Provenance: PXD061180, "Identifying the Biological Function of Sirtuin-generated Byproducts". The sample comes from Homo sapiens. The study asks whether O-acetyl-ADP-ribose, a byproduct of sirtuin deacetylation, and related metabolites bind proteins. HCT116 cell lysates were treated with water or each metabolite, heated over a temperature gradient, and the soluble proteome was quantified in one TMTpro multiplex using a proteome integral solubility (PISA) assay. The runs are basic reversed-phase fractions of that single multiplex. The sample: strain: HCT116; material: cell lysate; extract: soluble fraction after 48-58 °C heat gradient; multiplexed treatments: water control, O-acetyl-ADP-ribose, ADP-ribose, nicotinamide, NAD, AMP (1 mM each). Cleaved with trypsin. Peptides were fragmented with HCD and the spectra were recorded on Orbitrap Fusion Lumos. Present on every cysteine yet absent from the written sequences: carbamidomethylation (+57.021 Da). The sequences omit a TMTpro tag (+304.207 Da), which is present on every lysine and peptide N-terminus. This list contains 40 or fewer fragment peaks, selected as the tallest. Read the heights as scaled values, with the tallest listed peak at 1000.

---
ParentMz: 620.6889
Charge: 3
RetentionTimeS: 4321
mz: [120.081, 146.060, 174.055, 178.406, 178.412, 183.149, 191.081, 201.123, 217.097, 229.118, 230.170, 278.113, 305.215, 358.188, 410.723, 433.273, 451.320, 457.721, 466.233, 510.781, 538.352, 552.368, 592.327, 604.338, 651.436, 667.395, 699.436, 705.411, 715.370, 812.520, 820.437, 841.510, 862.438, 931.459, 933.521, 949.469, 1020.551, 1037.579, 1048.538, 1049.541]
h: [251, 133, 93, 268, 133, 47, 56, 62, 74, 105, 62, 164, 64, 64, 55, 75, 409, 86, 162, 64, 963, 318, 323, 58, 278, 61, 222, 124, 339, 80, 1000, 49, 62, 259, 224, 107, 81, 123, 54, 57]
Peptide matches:
1) QD[Dehydrated]GQFSVLFTK | 0.85
Monoisotopic mass: 1859.0438 Da | Mass error: +0.6 ppm | Bond coverage: 8 of 10 | Protein: Alpha-2-HS-glycoprotein (AHSG, P12763) | Position in protein: 121-131 | Protein's organism: Bos taurus | Measured neutral mass: 1859.045 Da | Order not shown by the fragments: D2-Q4
Marked peaks:
451.320,y1
715.370,b4
552.368,y2
931.459,b6-H2O
120.081,F immonium
699.436,y3
949.469,b6
812.520,y4
433.273,b1
305.215,tag ion
862.438,b5
1049.541,b7 iso1
1048.538,b7